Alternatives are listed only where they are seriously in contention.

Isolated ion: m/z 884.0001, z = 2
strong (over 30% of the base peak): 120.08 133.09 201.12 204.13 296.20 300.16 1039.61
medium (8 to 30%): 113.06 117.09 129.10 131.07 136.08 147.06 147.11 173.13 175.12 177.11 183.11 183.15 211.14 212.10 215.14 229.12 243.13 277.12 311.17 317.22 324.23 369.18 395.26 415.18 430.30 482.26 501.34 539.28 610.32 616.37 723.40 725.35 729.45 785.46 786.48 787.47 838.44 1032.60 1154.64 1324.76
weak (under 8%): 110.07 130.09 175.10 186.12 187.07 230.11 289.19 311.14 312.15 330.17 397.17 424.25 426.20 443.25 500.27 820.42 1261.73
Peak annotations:
147.11: y1+ +K
204.13: y2+ +G
317.22: y3+ +L
430.30: y4+ +I
501.34: y5+ +A
616.37: y6+ +D
729.45: y7+ +L
1039.61: y10+ +PNV
1154.64: y11+ +D
1324.76: y13+ +GL
201.12: b2+ +LS
443.25: b4+ +LE
500.27: b5+ +G
129.10: y1-H2O+
130.09: y1-NH3+
186.12: y2-H2O+
183.11: b2-H2O+
296.20: b3-H2O+
482.26: b5-H2O+
173.13: a2+
311.17: internal PNV
312.15: internal SLE-H2O
330.17: internal SLE
415.18: internal EGLD
424.25: internal PNVL
426.20: internal DPNV
539.28: internal PNVLD
610.32: internal PNVLDA
Assignment: LSLEGLDPNVLDAILGK
Confidence in the match: high, 99%
Chemical formula: C79H135N19O26
Share of listed intensity explained: 48%
Cleavages seen: 12 of 16
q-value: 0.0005

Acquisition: Organisms in this study: Spodoptera frugiperda and Trichoplusia ni. Protease for the digest: trypsin. Where isotope peaks gave a fragment's charge, it was converted to its singly charged m/z.